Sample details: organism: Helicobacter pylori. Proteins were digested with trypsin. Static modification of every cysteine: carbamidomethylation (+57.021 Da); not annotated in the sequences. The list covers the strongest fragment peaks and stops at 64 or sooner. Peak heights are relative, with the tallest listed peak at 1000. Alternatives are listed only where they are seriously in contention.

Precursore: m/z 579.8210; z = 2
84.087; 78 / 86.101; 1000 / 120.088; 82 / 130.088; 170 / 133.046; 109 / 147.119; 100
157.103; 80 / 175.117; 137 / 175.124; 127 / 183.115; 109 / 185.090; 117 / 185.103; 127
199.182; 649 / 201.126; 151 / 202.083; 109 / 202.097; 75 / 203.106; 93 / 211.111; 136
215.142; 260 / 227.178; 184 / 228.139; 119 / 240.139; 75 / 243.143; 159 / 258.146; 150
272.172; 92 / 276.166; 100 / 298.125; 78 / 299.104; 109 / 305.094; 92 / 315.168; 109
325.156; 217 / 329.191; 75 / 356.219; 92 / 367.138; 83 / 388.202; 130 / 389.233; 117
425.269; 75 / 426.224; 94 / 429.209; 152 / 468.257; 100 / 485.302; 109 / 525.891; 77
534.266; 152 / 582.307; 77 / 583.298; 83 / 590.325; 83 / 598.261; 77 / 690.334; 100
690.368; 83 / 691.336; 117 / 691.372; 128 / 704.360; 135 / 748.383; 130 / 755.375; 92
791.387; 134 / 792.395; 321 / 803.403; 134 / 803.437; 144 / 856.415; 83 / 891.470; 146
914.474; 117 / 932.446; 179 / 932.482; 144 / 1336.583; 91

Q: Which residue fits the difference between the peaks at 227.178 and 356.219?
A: Spacing 129.041 -> glutamate (E), residue mass 129.043.

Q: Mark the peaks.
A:
y3: 389.233
y5: 590.325
y6: 704.360
y7: 803.437
y8: 932.482
b2: 227.178
b3: 356.219
y1-NH3: 130.088
y2-H2O: 258.146
y8-H2O: 914.474
a2: 199.182
int SNL: 315.168

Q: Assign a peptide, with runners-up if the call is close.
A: LLEVNSNLEK (99%)